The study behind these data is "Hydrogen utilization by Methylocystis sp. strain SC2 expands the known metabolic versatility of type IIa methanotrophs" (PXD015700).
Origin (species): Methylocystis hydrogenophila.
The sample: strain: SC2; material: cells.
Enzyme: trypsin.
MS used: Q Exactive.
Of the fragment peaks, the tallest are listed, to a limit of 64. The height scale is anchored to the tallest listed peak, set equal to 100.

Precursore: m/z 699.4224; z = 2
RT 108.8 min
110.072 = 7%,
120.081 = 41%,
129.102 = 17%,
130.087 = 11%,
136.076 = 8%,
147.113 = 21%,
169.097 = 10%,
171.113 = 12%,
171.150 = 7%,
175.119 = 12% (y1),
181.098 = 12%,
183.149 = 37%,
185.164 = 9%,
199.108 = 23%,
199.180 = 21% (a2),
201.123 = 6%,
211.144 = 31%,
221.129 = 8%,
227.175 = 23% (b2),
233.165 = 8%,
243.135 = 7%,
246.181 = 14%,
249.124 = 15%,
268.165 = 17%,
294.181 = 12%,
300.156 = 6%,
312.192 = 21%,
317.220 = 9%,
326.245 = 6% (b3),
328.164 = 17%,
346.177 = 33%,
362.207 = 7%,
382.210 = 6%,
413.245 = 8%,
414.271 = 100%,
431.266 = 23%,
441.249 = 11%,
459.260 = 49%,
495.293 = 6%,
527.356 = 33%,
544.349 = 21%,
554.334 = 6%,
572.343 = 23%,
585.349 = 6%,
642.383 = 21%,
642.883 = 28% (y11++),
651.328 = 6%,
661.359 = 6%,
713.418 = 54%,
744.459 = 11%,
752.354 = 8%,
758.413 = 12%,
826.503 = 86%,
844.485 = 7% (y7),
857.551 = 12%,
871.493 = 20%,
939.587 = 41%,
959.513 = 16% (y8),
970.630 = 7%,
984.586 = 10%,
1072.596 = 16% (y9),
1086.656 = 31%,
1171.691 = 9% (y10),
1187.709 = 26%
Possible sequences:
1) LLVLDELNISLR - very likely, 90%
Modifications: none
Precursor mass error: +0.9 ppm
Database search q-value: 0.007
Precursor neutral mass: 1396.830 Da